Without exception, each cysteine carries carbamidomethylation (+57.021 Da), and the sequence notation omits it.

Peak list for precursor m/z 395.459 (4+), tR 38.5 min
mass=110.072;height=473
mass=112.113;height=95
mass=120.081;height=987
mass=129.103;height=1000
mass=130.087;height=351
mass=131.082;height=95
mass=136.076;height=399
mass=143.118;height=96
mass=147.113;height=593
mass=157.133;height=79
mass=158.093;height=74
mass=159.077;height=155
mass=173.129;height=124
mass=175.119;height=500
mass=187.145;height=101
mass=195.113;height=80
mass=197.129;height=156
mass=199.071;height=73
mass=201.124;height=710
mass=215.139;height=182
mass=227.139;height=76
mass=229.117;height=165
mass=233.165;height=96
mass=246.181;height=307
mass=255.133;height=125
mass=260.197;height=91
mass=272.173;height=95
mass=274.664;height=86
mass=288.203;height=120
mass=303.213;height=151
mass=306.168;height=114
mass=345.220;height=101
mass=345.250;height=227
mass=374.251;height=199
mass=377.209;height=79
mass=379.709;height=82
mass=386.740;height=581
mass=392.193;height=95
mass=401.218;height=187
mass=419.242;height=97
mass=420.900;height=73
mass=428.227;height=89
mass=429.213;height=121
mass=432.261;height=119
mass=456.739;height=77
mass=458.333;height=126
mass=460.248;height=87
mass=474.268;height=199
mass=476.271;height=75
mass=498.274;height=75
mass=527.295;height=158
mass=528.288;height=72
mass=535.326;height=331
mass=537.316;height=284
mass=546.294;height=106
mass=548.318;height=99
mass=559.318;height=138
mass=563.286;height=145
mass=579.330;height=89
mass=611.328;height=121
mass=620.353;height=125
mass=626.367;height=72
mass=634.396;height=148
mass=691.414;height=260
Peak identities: 175.119 (y1), 303.213 (y2), 374.251 (y3), 537.316 (y4), 456.739 (y7(2+)), 255.133 (b2), 392.193 (b3), 158.093 (y1-NH3), 620.353 (y5-CH4SO), 112.113 (a1), 227.139 (a2), 110.072 (imm(H)), 120.081 (imm(F)), 136.076 (imm(Y))
Best match: (+26)-LDHKFDLM(ox)YAKR, 0.70

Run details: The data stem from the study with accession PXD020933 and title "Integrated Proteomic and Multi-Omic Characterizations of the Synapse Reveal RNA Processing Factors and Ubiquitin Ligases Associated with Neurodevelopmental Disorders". Species in the dataset: Homo sapiens and Mus musculus. Conditions of this sample: strain: hiPSC-derived induced neurons; material: induced neurons; time: 3 weeks; extract: postsynaptic density fraction. Proteolysis was carried out with trypsin. Spectra were acquired by HCD fragmentation; the instrument was Q Exactive.